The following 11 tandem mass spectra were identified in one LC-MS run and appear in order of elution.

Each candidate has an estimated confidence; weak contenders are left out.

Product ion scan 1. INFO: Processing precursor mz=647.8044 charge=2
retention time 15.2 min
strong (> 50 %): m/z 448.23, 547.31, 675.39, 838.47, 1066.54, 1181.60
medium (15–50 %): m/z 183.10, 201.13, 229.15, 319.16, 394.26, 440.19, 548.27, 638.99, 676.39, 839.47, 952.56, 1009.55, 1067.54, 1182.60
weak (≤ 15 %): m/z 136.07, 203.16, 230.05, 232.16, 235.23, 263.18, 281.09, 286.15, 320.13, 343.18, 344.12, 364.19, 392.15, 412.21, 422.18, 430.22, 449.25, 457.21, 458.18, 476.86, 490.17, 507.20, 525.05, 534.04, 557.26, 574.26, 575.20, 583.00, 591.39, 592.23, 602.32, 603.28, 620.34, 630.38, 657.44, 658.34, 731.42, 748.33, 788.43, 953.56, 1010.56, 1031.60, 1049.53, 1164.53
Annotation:
- immonium Y, 136.07
- a2, 201.13
- b2, 229.15
- y2, 232.16
- b3, 286.15
- y3, 319.16
- b4, 343.18
- y4-H2O, 430.22
- b5-NH3, 440.19
- y4, 448.23
- y4 isotope, 449.25
- b5, 457.21
- y8^2, 476.86
- y10^2, 534.04
- y5, 547.31
- y5 isotope, 548.27
- y11^2, 591.39
- b6-H2O, 602.32
- b6, 620.34
- p-H2O^2, 638.99
- y6-H2O, 657.44
- y6-NH3, 658.34
- y6, 675.39
- y6 isotope, 676.39
- b7-NH3, 731.42
- b7, 748.33
- y7, 838.47
- y7 isotope, 839.47
- y8, 952.56
- y8 isotope, 953.56
- y9, 1009.55
- y9 isotope, 1010.56
- y10-NH3, 1049.53
- y10, 1066.54
- y10 isotope, 1067.54
- y11-NH3, 1164.53
- y11, 1181.60
- y11 isotope, 1182.60
Interpretation: IDGGNYQVESGR (prob. 99%)
Protein's organism: Ruminiclostridium cellulolyticum
Residues the ladder does not order: G11-R12

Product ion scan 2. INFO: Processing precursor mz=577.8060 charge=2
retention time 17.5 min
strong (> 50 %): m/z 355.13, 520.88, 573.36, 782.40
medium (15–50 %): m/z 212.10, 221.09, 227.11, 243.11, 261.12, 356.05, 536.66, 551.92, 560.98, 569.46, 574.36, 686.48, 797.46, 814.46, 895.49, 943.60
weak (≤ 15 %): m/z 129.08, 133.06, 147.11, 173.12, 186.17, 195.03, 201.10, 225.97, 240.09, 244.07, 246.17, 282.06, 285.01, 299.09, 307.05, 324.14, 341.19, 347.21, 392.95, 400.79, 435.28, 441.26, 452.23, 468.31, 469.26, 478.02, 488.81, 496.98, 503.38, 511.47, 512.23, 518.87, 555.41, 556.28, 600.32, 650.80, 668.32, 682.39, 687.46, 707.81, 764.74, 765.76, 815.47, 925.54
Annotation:
- y1, 147.11
- b2-NH3, 195.03
- b2, 212.10
- y2, 246.17
- b3-NH3, 324.14
- b3, 341.19
- y3, 347.21
- a4, 441.26
- b4-NH3, 452.23
- b4, 469.26
- y9^2, 520.88
- y5-NH3, 556.28
- y5, 573.36
- y5 isotope, 574.36
- y6, 686.48
- y6 isotope, 687.46
- y7-NH3, 797.46
- y7, 814.46
- y7 isotope, 815.47
- y8-H2O, 925.54
- y8, 943.60
Interpretation: NPEQIPETVK (prob. 99%)
Protein's organism: Ruminiclostridium cellulolyticum
Residues the ladder does not order: P6-E7

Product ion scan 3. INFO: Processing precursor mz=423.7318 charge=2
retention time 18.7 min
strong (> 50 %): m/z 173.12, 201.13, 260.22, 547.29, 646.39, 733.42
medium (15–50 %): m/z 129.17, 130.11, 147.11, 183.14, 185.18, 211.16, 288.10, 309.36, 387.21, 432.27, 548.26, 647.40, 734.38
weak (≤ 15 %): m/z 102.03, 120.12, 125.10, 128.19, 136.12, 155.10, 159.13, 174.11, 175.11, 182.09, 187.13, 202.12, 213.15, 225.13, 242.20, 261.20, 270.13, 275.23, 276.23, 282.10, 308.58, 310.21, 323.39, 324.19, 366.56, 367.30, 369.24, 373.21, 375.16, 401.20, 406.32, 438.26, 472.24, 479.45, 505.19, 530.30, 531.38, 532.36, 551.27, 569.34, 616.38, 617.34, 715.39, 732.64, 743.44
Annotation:
- y1-H2O, 129.17
- y1, 147.11
- a2, 173.12
- b2-H2O, 183.14
- b2, 201.13
- y2-H2O, 242.20
- y2, 260.22
- y7^2, 367.30
- y3, 375.16
- a4, 387.21
- y4, 432.27
- b5, 472.24
- y5-NH3, 530.30
- y5, 547.29
- y5 isotope, 548.26
- b6-H2O, 569.34
- y6, 646.39
- y6 isotope, 647.40
- y7-H2O, 715.39
- y7, 733.42
- y7 isotope, 734.38
Interpretation: LSVDGDIK (prob. 99%)
Protein's organism: Ruminiclostridium cellulolyticum
Residues the ladder does not order: none

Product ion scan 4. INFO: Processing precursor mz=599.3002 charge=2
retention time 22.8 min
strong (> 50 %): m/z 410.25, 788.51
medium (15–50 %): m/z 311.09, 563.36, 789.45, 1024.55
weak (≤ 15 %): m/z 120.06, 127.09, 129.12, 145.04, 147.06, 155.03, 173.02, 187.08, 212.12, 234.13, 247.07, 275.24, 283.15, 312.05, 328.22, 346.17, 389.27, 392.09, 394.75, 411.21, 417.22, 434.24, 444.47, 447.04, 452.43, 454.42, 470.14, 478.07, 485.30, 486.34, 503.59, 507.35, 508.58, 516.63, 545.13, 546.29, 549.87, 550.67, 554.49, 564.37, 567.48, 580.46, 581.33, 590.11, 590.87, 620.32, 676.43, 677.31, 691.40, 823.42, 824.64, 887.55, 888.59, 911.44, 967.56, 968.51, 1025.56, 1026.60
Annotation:
- a1, 120.06
- a2, 283.15
- b2, 311.09
- y7^2, 346.17
- y4-NH3, 389.27
- y8^2, 394.75
- b3, 410.25
- b3 isotope, 411.21
- p-H2O^2, 590.11
- y6, 620.32
- y8, 788.51
- y8 isotope, 789.45
- y9, 887.55
- y9 isotope, 888.59
Interpretation: M[Oxidation]YVPAITGSSR (prob. 99%)
Protein's organism: Ruminiclostridium cellulolyticum
Residues the ladder does not order: M1-Y2, I6-R11

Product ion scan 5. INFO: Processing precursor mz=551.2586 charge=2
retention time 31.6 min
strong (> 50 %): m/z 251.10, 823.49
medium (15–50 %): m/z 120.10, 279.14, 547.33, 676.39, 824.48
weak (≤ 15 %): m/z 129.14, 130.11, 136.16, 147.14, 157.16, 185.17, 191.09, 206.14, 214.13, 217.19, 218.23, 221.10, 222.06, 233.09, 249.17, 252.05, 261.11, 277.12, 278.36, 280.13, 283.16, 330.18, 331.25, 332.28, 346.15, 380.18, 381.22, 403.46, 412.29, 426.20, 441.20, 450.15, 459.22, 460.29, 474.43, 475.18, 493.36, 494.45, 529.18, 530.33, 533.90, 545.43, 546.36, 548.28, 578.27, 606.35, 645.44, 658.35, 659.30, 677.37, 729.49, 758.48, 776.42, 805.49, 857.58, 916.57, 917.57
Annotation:
- immonium F, 120.10
- y1-H2O, 129.14
- immonium Y, 136.16
- y1, 147.14
- y2, 218.23
- a2, 251.10
- b2-H2O, 261.11
- b2, 279.14
- y3, 331.25
- y7^2, 412.29
- y4, 460.29
- y5-NH3, 530.33
- y5, 547.33
- y5 isotope, 548.28
- y6-H2O, 658.35
- y6, 676.39
- y6 isotope, 677.37
- y7, 823.49
- y7 isotope, 824.48
Interpretation: DYFESELAK (prob. 99%)
Protein's organism: Ruminiclostridium cellulolyticum
Residues the ladder does not order: D1-Y2

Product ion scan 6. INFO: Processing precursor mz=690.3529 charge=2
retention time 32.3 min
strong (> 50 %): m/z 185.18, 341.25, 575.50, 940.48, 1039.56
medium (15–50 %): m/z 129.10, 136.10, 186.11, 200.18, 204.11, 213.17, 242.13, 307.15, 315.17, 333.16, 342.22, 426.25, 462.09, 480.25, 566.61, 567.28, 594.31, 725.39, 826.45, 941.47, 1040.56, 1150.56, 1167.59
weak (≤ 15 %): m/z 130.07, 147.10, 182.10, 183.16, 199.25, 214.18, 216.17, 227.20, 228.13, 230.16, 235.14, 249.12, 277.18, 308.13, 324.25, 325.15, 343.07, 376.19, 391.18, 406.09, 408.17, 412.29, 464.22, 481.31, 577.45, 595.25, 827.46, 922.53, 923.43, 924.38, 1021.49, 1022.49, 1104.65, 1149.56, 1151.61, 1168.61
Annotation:
- y1-H2O, 129.10
- y1, 147.10
- a2, 185.18
- y2, 204.11
- b2, 213.17
- y3-H2O, 315.17
- b3-NH3, 324.25
- y3, 333.16
- b3, 341.25
- a4, 412.29
- y4, 480.25
- y4 isotope, 481.31
- y10-H2O^2, 575.50
- y5, 594.31
- y5 isotope, 595.25
- y6, 725.39
- y7, 826.45
- y7 isotope, 827.46
- y8-NH3, 923.43
- y8-NH3 isotope, 924.38
- y8, 940.48
- y8 isotope, 941.47
- y9-H2O, 1021.49
- y9-NH3, 1022.49
- y9, 1039.56
- y9 isotope, 1040.56
- y10-H2O, 1149.56
- y10-NH3, 1150.56
- y10-NH3 isotope, 1151.61
- y10, 1167.59
- y10 isotope, 1168.61
Interpretation: VLQVNTMNFEGK (prob. 99%)
Protein's organism: Ruminiclostridium cellulolyticum
Residues the ladder does not order: V1-L2

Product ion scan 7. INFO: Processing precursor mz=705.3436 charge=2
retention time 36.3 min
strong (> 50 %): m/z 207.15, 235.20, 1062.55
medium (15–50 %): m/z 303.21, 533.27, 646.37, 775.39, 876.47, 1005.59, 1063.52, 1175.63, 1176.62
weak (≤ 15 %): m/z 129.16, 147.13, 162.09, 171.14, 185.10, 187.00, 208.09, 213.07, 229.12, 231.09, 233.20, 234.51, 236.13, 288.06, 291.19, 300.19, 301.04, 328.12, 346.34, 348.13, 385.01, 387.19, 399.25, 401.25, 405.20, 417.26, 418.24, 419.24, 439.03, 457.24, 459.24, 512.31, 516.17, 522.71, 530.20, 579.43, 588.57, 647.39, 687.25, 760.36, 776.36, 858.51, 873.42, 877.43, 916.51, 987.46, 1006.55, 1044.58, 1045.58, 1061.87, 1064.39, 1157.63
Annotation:
- y1-H2O, 129.16
- y1, 147.13
- a2, 207.15
- y2-NH3, 229.12
- b2, 235.20
- y3, 303.21
- b3, 348.13
- b4-H2O, 387.19
- y4-NH3, 401.25
- b4, 405.20
- y4, 418.24
- y4 isotope, 419.24
- y5, 533.27
- y6, 646.37
- y6 isotope, 647.39
- y7, 775.39
- y7 isotope, 776.36
- y8-H2O, 858.51
- y8, 876.47
- y9-H2O, 987.46
- y9, 1005.59
- y9 isotope, 1006.55
- y10-H2O, 1044.58
- y10, 1062.55
- y10 isotope, 1063.52
- y11-H2O, 1157.63
- y11, 1175.63
- y11 isotope, 1176.62
Interpretation: SFLGETEIDDGVK (prob. 99%)
Protein's organism: Ruminiclostridium cellulolyticum
Residues the ladder does not order: S1-F2, G11-V12

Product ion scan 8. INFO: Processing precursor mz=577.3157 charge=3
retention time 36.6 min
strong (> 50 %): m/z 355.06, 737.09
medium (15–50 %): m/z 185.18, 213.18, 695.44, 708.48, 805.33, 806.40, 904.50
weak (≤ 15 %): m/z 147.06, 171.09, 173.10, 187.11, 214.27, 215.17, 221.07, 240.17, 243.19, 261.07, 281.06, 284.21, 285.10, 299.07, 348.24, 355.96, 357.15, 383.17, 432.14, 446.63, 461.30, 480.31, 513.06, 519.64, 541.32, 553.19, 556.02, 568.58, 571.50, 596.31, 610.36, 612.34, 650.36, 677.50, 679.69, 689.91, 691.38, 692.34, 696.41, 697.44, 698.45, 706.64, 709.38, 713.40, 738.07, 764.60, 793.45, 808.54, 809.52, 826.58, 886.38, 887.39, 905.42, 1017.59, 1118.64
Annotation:
- y1, 147.06
- a2, 185.18
- b2, 213.18
- y2-H2O, 243.19
- y2, 261.07
- b3, 284.21
- b8-H2O^2, 348.24
- b4, 383.17
- y4, 461.30
- b6, 541.32
- p-H2O^3, 571.50
- b7, 612.34
- y6, 691.38
- y6 isotope, 692.34
- b8-H2O, 695.44
- b8-H2O isotope, 696.41
- b8, 713.40
- y7, 805.33
- y7 isotope, 806.40
- b9-H2O, 808.54
- b9, 826.58
- y8, 904.50
- y8 isotope, 905.42
- y9, 1017.59
- y10, 1118.64
Interpretation: VIAVTGATLVNDDSLNK (prob. 99%)
Protein's organism: Ruminiclostridium cellulolyticum
Residues the ladder does not order: V1-I2, T5-G6, S14-L15

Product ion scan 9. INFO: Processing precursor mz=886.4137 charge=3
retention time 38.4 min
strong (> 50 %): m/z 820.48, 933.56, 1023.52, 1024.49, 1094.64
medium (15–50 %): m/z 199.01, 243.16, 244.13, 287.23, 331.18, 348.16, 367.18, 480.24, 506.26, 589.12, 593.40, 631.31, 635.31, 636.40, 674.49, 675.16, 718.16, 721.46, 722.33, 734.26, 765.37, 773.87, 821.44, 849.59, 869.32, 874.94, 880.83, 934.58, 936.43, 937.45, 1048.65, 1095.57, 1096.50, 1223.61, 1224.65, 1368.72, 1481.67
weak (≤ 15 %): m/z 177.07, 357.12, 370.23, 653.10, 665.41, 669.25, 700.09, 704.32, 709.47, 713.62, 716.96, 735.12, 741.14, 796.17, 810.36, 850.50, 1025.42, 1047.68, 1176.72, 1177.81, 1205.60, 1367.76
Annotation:
- y2-H2O, 243.16
- y3-NH3, 331.18
- y3, 348.16
- b3, 367.18
- b4, 480.24
- y5, 506.26
- b10^2, 589.12
- b5, 593.40
- y6, 635.31
- y6 isotope, 636.40
- b12-H2O^2, 665.41
- b12^2, 674.49
- b6-NH3, 704.32
- b13^2, 718.16
- b6, 721.46
- b6 isotope, 722.33
- y7, 734.26
- y7 isotope, 735.12
- b14-NH3^2 or b14-H2O^2, 773.87
- y23^3, 810.36
- b7, 820.48
- b7 isotope, 821.44
- p-H2O^3, 880.83
- b8, 933.56
- b8 isotope, 934.58
- y9, 936.43
- y9 isotope, 937.45
- y10, 1023.52
- y10 isotope, 1024.49
- b9, 1047.68
- y11, 1094.64
- y11 isotope, 1095.57
- b10, 1176.72
- y12-H2O or y23-H2O^2, 1205.60
- y12, 1223.61
- y12 isotope, 1224.65
- y14, 1367.76
- y15, 1481.67
Interpretation: DNHILQVINENGSEASSDVEGTSNK (prob. 99%)
Protein's organism: Ruminiclostridium cellulolyticum
Residues the ladder does not order: D1-N2, S17-D18, G21-T22, S23-K25

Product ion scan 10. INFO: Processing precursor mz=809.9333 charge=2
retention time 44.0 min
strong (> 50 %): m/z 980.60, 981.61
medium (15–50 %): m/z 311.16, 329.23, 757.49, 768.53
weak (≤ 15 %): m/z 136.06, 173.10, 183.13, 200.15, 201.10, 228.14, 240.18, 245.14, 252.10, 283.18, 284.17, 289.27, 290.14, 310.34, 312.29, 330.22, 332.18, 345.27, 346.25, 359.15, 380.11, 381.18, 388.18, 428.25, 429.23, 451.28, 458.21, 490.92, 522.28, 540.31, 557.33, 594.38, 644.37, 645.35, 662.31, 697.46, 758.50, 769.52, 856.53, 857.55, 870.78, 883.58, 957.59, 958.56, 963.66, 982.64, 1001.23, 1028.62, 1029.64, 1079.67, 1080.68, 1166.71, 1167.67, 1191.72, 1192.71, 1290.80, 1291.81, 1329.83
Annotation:
- immonium Y, 136.06
- y3, 289.27
- b3, 290.14
- y4, 388.18
- y10^2, 490.92
- b5-H2O, 522.28
- b5, 540.31
- y7, 697.46
- y8, 768.53
- y8 isotope, 769.52
- y9, 883.58
- y10-NH3, 963.66
- y10, 980.60
- y10 isotope, 981.61
- y11, 1079.67
- y12, 1166.71
- y12 isotope, 1167.67
- y13, 1329.83
Interpretation: AAFYSVPDAPVIVGGR (prob. 99%)
Protein's organism: Ruminiclostridium cellulolyticum
Residues the ladder does not order: A1-F3, P10-I12, G14-R16

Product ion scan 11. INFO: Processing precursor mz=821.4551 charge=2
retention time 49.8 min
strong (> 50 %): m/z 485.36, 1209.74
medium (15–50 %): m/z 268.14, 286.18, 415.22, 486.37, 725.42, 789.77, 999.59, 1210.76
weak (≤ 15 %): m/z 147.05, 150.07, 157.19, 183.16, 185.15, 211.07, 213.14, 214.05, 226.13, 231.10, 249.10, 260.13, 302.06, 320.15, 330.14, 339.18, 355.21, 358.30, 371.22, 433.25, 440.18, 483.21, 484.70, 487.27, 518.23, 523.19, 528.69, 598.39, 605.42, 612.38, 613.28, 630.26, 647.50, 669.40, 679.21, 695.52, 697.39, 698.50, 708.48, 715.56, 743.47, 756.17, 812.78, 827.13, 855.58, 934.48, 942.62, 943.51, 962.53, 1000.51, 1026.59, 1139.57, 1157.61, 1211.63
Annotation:
- y1, 147.05
- a2, 157.19
- b2, 185.15
- y2, 260.13
- b3-H2O, 268.14
- b3, 286.18
- y3-NH3, 371.22
- b4-H2O, 415.22
- b4, 433.25
- y4, 485.36
- y4 isotope, 486.37
- y5, 598.39
- y11^2, 605.42
- y6, 669.40
- y7, 855.58
- y8, 942.62
- y8 isotope, 943.51
- y9, 999.59
- y9 isotope, 1000.51
- b10-H2O, 1026.59
- b11-H2O, 1139.57
- b11, 1157.61
- y11, 1209.74
- y11 isotope, 1210.76
Interpretation: IATM[Oxidation]PLGSWAIPQIK (prob. 99%)
Protein's organism: Ruminiclostridium cellulolyticum
Residues the ladder does not order: I1-A2, P5-L6, P12-Q13

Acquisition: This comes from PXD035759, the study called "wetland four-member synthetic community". A four-species synthetic wetland community (cellulolytic fermenter, sulfate reducer, hydrogenotrophic and acetoclastic methanogens) was grown on cellulose for 7 days, with or without daily sulfate addition, to study cross-feeding and the response to sulfate intrusion. Conditions of this sample: organism: Ruminiclostridium cellulolyticum + Desulfovibrio vulgaris + Methanospirillum hungatei + Methanosaeta concilii; strain: H10 + Hildenborough + JF-1 + GP6; material: cells (quad-culture cell pellet); medium: modified VM medium with 10 g/L cellulose. Digestion protease: trypsin. Acquisition: HCD on LTQ Orbitrap Elite. Fragment m/z values are accurate only to about 0.5.